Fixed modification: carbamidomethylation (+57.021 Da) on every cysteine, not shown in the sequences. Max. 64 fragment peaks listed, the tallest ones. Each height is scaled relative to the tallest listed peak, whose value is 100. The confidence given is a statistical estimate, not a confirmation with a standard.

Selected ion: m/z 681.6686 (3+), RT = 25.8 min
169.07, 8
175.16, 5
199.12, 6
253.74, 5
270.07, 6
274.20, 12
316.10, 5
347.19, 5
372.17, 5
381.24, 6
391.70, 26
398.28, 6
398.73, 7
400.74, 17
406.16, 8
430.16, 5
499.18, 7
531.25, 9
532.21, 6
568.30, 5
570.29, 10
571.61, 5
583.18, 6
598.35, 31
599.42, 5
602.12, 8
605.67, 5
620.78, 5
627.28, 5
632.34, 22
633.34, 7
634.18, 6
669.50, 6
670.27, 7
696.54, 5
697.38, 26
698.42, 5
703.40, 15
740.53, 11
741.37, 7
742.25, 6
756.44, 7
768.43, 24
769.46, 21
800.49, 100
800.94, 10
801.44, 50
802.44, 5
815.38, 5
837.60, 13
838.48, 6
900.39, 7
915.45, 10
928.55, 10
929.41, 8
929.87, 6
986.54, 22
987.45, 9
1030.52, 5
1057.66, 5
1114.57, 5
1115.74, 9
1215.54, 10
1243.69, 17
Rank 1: DGGRLVVACEGEPATQEVR (almost certain, 99%)
Share of listed intensity explained: 52%
Cleavages seen: 13 of 18
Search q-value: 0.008
Order not shown by the fragments: D1-L5, Q16-E17
Peaks accounted for: 175.16: y1 +R; 274.20: y2 +V; 531.25: y4 +QE; 632.34: y5 +T; 703.40: y6 +A; 800.49: y7 +P; 400.74: y7++; 986.54: y9 +GE; 499.18: b5; 598.35: b6 +V; 697.38: b7 +V; 768.43: b8 +A; 928.55: b9 +C; 1057.66: b10 +E; 1114.57: b11 +G; 1243.69: b12 +E; 570.29: a6; 740.53: a8; 599.42: b6 isotope; 633.34: y5 isotope; 698.42: b7 isotope; 987.45: y9 isotope

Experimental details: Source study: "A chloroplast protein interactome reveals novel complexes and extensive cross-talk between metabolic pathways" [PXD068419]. The sample was sourced from Chlamydomonas reinhardtii. Experimental condition: material: cells; genotype: expressing Venus-3xFLAG-tagged chloroplast protein; treatment: anti-FLAG affinity purification; medium: TP medium, air bubbling, 150 umol photons m-2 s-1 light; extract: FLAG pull-down eluate, in-gel tryptic digest. Proteins were digested with trypsin. Tandem mass spectra were obtained on Orbitrap Fusion Lumos. Low-resolution MS/MS; allow 0.5 m/z on fragment masses.